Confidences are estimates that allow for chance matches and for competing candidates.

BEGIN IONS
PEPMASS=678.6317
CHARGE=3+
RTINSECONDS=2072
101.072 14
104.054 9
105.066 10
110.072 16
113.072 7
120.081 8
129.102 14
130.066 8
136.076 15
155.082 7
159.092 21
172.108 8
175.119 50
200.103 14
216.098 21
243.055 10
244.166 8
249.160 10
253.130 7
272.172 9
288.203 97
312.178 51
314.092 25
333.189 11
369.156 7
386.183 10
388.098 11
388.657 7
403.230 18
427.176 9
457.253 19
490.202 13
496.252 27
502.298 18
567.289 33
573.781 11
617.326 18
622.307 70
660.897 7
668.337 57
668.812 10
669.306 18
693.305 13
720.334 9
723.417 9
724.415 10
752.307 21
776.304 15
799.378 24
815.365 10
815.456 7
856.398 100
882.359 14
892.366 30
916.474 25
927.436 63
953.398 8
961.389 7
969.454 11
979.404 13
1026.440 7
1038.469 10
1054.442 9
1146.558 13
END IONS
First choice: Q(+0.98)MGTNKC(+57.02)ASQAGMTAYGTR
ID confidence: 75%
Other possibilities: QMGTN(+0.98)KC(+57.02)ASQAGMTAYGTR (confidence 25%)
The site of the modification is ambiguous.
From protein: Calponin-3 (CNN3, Q15417)
Protein positions: 167-185
Ions assigned (first sequence): [(175.119, "y1 +R"), (333.189, "y3 +GT"), (496.252, "y4 +Y"), (567.289, "y5 +A"), (668.337, "y6 +T"), (799.378, "y7 +M"), (856.398, "y8 +G"), (927.436, "y9 +A"), (892.366, "b8"), (979.404, "b9 +S"), (490.202, "b9++"), (1038.469, "y10-NH3"), (961.389, "b9-H2O"), (101.072, "imm. Q"), (104.054, "imm. M"), (136.076, "imm. Y")]

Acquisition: The sample was sourced from Homo sapiens. Conditions of this sample: material: kidney tissue; method: LC-MS/MS, Q Exactive HF. Ions fragmented via HCD.